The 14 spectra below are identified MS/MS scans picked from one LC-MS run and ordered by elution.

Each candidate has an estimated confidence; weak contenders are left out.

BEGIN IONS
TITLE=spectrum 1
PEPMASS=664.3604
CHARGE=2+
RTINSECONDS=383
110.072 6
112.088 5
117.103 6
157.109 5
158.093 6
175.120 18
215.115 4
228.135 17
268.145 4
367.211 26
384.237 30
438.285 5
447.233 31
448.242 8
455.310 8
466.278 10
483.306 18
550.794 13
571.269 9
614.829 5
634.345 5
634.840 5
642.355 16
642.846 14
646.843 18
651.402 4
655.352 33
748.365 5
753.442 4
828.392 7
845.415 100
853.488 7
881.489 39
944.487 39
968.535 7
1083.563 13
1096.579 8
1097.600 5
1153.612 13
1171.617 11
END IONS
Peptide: VQRVPATESQGR, 99%
Error: +4.4 ppm
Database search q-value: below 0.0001
Peak annotations:
y1 175.120
y4 447.233
y7 748.365
y8 845.415
y9 944.487
y10²⁺ 550.794
y11²⁺ 614.829
b2 228.135
b3 384.237
b4 483.306
b6 651.402
b8 881.489
b10 1096.579
b11 1153.612
y1-H2O 157.109
y1-NH3 158.093
y2-NH3 215.115
y8-NH3 828.392
y10-NH3 1083.563
b3-NH3 367.211
b4-NH3 466.278
a4 455.310
a8 853.488
p-H2O²⁺ 655.352
imm. R-NH3 112.088

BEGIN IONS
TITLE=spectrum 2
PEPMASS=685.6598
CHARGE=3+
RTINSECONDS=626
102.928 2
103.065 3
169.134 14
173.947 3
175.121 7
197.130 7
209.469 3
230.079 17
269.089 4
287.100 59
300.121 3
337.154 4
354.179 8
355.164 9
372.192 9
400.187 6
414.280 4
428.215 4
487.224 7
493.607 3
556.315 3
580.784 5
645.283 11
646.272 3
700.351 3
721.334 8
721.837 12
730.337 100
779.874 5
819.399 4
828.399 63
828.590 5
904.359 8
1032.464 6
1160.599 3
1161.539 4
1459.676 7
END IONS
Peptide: DNGIPVPSDKKGSDHSMDR, 99%
Error: +4.3 ppm
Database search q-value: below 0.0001
Peak annotations:
y1 175.121
y5 645.283
y8 904.359
y9 1032.464
y10²⁺ 580.784
y13 1459.676
y13²⁺ 730.337
y14²⁺ 779.874
y15²⁺ 828.399
b2 230.079
b3 287.100
b4 400.187
y13-H2O²⁺ 721.334
y13-NH3²⁺ 721.837
y15-H2O²⁺ 819.399
b3-H2O 269.089
a4 372.192
internal PV-CO 169.134
internal PV 197.130
internal PSD 300.121
internal PSDK 428.215
internal PSDKK 556.315

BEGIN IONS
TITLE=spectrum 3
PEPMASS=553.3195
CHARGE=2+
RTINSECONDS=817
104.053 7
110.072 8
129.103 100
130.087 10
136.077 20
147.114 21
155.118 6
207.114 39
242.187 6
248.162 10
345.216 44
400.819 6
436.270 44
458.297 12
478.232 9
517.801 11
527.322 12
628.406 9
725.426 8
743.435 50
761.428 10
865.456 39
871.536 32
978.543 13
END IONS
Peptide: AYKDGILPTK, 99%
Error: +5.9 ppm
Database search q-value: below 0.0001
Peak annotations:
y1 147.114
y2 248.162
y3 345.216
y4 458.297
y6 628.406
y7 743.435
y8 871.536
y8²⁺ 436.270
y9²⁺ 517.801
b4 478.232
b7 761.428
y1-H2O 129.103
y1-NH3 130.087
y7-H2O 725.426
a2 207.114
imm. Y 136.077

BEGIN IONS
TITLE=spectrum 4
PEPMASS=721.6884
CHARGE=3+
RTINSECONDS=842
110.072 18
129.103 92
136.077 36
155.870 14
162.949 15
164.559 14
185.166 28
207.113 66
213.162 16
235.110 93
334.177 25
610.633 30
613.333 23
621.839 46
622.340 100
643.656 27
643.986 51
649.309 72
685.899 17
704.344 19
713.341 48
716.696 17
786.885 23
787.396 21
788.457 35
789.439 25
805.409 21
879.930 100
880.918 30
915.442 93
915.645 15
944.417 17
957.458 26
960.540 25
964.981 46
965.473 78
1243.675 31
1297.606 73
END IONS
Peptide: AYVAGEFKPGGGSHSGRDWGK, 90%
Error: +6.5 ppm
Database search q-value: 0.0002
Peak annotations:
y7 805.409
y13 1297.606
y13²⁺ 649.309
y14²⁺ 713.341
y15²⁺ 786.885
y17²⁺ 879.930
y18²⁺ 915.442
y18³⁺ 610.633
y19²⁺ 964.981
y19³⁺ 643.656
b2 235.110
b3 334.177
y1-H2O 129.103
y7-H2O 787.396
y14-H2O²⁺ 704.344
a2 207.113
imm. H 110.072
imm. Y 136.077
y19³⁺ iso1 643.986

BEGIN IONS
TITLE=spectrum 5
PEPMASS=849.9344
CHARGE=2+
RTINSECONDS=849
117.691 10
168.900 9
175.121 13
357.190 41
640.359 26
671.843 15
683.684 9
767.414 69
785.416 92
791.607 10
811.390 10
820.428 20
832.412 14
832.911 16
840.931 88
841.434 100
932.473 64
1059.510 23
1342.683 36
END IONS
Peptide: EARPVVDYEHQSLR, 90%
Error: +3.4 ppm
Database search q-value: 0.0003
Peak annotations:
y1 175.121
y5 640.359
y7 932.473
y11 1342.683
y11²⁺ 671.843
y13²⁺ 785.416
b3 357.190
b7 767.414
b9 1059.510
p-H2O²⁺ 840.931
p-NH3²⁺ 841.434

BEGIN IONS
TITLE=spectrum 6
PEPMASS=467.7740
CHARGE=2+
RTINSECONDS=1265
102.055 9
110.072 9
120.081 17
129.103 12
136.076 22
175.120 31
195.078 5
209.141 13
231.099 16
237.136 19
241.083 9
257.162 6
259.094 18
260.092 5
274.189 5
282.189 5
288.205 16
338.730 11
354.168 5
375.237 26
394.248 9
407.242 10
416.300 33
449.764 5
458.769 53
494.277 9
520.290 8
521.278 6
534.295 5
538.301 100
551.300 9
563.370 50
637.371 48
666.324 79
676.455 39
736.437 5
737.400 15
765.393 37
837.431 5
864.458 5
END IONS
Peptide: EELFKLR, 99%
Error: +5.4 ppm
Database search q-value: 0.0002
Peak annotations:
y1 175.120
y2 288.205
y3 416.300
y4 563.370
y4²⁺ 282.189
y5 676.455
y5²⁺ 338.730
b2 259.094
y6-H2O²⁺ 394.248
b2-H2O 241.083
b3-H2O 354.168
a1 102.055
a2 231.099
p-H2O²⁺ 458.769
imm. F 120.081
Further peaks fit a co-eluting peptide: HVGLSGDVVYTVR, charge 3, m/z 467.92; its peaks: b2 237.136, y2 274.189, y3 375.237, b4 407.242, b5 494.277, y4 538.301, b6 551.300, y5 637.371, b7 666.324, y6 736.437, b8 765.393, b9 864.458

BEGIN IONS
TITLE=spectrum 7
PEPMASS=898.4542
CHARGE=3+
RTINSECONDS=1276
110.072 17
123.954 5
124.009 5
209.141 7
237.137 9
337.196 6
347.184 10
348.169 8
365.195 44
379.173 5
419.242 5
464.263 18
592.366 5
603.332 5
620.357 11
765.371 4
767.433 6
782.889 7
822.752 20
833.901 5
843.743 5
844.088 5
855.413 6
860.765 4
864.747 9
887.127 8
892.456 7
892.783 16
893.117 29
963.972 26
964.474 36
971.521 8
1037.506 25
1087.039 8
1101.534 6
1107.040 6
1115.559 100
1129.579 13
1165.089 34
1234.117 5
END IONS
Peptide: LNHVGVFPYHREDGTPAAAMAGQVR, 90%
Error: +4.3 ppm
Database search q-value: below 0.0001
Peak annotations:
y10 971.521
y12 1129.579
y15²⁺ 765.371
y16²⁺ 833.901
y18²⁺ 963.972
y19²⁺ 1037.506
y20²⁺ 1087.039
y21²⁺ 1115.559
y22²⁺ 1165.089
y23³⁺ 822.752
y24³⁺ 860.765
b3 365.195
b4 464.263
b6 620.357
b7 767.433
b13²⁺ 782.889
y21-NH3²⁺ 1107.040
b3-H2O 347.184
b3-NH3 348.169
b6-NH3 603.332
a3 337.196
p-H2O³⁺ 892.456
p-NH3³⁺ 892.783
internal HV-CO 209.141
internal HV 237.137
imm. H 110.072
p-NH3³⁺ iso1 893.117
y18²⁺ iso1 964.474

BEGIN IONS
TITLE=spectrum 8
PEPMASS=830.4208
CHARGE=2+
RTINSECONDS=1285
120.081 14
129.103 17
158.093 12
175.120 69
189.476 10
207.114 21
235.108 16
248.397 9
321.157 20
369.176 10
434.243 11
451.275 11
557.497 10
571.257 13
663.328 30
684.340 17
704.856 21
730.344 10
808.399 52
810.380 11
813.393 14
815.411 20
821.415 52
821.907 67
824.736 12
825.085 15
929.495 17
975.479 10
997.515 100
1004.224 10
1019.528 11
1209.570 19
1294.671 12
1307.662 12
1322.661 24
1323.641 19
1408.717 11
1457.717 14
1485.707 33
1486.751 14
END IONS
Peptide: SFTGNRPTNSFLYR, 90%
Error: +6.3 ppm
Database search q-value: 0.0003
Peak annotations:
y1 175.120
y3 451.275
y8 997.515
b2 235.108
b6 663.328
b9 975.479
b11 1209.570
b12 1322.661
b13 1485.707
y1-NH3 158.093
y2-NH3 321.157
y3-NH3 434.243
y11-NH3 1307.662
y12-NH3 1408.717
y12-NH3²⁺ 704.856
a2 207.114
a13 1457.717
p-H2O²⁺ 821.415
p-NH3²⁺ 821.907
imm. F 120.081

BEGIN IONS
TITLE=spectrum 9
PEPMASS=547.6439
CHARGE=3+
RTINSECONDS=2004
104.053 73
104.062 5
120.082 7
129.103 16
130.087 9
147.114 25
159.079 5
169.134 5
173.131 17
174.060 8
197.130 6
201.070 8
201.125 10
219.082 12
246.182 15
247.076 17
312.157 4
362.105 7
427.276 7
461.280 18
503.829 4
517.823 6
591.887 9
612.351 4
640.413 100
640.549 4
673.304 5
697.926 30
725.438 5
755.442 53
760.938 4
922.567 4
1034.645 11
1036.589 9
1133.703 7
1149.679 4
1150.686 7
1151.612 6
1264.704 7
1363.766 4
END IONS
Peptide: MDDPVILRVENIVK, 90%
Error: +8.0 ppm
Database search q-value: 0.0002
Peak annotations:
y1 147.114
y2 246.182
y10²⁺ 591.887
y11²⁺ 640.413
y11³⁺ 427.276
y12²⁺ 697.926
y13²⁺ 755.442
b2 247.076
b3 362.105
y1-H2O 129.103
y1-NH3 130.087
a2 219.082
internal PV-CO 169.134
internal PV 197.130
internal DPV 312.157
imm. M 104.053

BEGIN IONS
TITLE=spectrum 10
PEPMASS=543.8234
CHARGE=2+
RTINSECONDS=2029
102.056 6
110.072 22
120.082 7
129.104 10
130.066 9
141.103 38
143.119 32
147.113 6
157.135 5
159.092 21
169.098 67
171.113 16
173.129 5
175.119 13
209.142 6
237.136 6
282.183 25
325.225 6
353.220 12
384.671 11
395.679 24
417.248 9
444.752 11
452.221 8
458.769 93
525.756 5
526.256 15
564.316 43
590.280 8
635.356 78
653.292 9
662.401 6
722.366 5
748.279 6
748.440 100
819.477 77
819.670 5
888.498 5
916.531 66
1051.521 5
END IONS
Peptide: VAPALAFLER, 99%
Error: +8.2 ppm
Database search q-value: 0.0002
Peak annotations:
y1 175.119
y3 417.248
y4 564.316
y5 635.356
y6 748.440
y7 819.477
y8 916.531
y8²⁺ 458.769
b2 171.113
a2 143.119
internal AP-CO 141.103
internal AP 169.098
internal PAL 282.183
internal APAL 353.220
imm. E 102.056
imm. F 120.082

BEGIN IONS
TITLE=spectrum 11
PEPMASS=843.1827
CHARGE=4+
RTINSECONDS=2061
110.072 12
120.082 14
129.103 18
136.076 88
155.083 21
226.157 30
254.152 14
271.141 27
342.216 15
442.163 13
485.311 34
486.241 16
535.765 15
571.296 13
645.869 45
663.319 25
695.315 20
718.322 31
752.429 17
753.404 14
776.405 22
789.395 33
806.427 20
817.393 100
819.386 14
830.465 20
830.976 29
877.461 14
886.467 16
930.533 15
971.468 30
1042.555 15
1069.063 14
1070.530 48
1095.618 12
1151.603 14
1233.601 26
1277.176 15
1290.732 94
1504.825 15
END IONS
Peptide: LRADDM(ox)VPGVYYDAQGVNVPVMVEHLPLQK, 90%
Error: +3.6 ppm
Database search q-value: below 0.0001
Peak annotations:
y4 485.311
y11 1290.732
y11²⁺ 645.869
y13²⁺ 752.429
y15²⁺ 830.465
y19²⁺ 1069.063
y23²⁺ 1277.176
b6 718.322
b7 817.393
b9 971.468
b9²⁺ 486.241
b10 1070.530
b10²⁺ 535.765
b11 1233.601
y1-H2O 129.103
a7 789.395
internal PG 155.083
internal VPG 254.152
internal GVN 271.141
internal YYD 442.163
imm. H 110.072
imm. Y 136.076

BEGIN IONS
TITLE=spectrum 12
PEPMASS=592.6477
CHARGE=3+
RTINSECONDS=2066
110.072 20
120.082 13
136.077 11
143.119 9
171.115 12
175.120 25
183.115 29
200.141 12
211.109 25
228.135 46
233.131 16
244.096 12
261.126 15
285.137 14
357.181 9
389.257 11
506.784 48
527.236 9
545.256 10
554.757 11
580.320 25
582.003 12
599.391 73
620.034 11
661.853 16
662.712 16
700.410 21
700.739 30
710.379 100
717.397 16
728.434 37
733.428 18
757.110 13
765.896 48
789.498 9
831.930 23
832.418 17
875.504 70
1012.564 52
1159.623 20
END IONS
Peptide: LNEPYFHFEPLTIR, 99%
Error: +9.6 ppm
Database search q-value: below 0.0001
Peak annotations:
y1 175.120
y3 389.257
y5 599.391
y6 728.434
y7 875.504
y8 1012.564
y8²⁺ 506.784
y9 1159.623
y9²⁺ 580.320
y10²⁺ 661.853
y11²⁺ 710.379
y13²⁺ 831.930
b2 228.135
b3 357.181
y12-H2O²⁺ 765.896
b2-NH3 211.109
a2 200.141
internal PY-CO 233.131
internal NE 244.096
internal PY 261.126
internal FH 285.137
internal PYFH 545.256
imm. H 110.072
imm. F 120.082
imm. Y 136.077

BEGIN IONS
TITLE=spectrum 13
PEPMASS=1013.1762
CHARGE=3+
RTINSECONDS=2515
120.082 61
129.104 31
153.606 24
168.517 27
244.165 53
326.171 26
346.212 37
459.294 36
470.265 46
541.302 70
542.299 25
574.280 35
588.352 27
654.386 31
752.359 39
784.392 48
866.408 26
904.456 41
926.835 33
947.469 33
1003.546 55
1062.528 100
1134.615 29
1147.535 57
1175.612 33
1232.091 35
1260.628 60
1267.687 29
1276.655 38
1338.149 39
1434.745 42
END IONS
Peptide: RDEVGQVYEALNQTSATLSANMAEIQAK, 90%
Error: +8.1 ppm
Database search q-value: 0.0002
Peak annotations:
y3 346.212
y4 459.294
y8 904.456
y10 1062.528
y11 1175.612
y12 1276.655
y14 1434.745
b7 784.392
b8 947.469
b10 1147.535
b10²⁺ 574.280
b11 1260.628
y1-H2O 129.104
y23-H2O²⁺ 1232.091
b25-NH3²⁺ 1338.149

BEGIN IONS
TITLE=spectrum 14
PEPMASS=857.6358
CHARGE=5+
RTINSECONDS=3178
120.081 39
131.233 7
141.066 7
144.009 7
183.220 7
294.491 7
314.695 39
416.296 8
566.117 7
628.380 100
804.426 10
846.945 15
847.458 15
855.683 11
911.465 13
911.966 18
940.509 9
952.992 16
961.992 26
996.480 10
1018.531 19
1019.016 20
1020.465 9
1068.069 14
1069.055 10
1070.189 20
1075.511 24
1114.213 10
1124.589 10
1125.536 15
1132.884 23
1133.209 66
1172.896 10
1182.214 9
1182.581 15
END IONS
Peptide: LLDHLNQGNVRFDGLETLVLDEADHMFDMGFLPDIKR, 90%
Error: +6.6 ppm
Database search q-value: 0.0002
Peak annotations:
y3 416.296
y5 628.380
y5²⁺ 314.695
y18²⁺ 1075.511
b15²⁺ 846.945
b16²⁺ 911.465
b17²⁺ 961.992
b18²⁺ 1018.531
b19²⁺ 1068.069
b28³⁺ 1070.189
b30³⁺ 1132.884
b17-H2O²⁺ 952.992
imm. F 120.081
b16²⁺ iso1 911.966
b30³⁺ iso1 1133.209

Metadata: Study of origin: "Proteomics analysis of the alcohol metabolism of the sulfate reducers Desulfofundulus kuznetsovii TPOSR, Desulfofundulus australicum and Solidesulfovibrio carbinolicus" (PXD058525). Sample details: material: cells; genotype: wild type; treatment: electron donor: ethanol; dose: 20 mM; medium: sulfate basal medium with cobalt and vitamin B12; time: mid-exponential phase. The proteins were cleaved with trypsin. MS/MS on Orbitrap Exploris 480, fragmentation by HCD.